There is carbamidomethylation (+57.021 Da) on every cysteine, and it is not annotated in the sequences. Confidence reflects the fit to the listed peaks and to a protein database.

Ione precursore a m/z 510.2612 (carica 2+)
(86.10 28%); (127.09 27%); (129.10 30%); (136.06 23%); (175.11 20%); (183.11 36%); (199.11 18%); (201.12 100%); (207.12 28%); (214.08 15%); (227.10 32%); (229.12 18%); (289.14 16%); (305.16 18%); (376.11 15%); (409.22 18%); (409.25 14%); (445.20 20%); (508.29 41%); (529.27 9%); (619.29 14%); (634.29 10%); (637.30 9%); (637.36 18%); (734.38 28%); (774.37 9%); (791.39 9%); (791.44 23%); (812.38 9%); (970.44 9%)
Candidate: DLGPEVSFR
Match confidence: 99%
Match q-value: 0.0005 | From protein: Probable anaerobic dimethyl sulfoxide reductase chain YnfG (ynfG, P0AAJ1) | Protein positions: 29-37 | Species: Escherichia coli | Precursor neutral mass: 1018.508 Da
Labelled peaks:
y3: 409.22
y4: 508.29
y6: 734.38
y7: 791.39
b2: 229.12
y2-17: 305.16
y7-17: 774.37
a2: 201.12
PE internal: 227.10
immonium L/I: 86.10

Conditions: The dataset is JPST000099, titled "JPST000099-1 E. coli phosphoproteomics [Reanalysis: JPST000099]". In terms of species, the sample is from Escherichia coli. Experimental condition: extract: phosphopeptide enrichment. Digestion protease: trypsin. Spectra were acquired on TripleTOF 5600.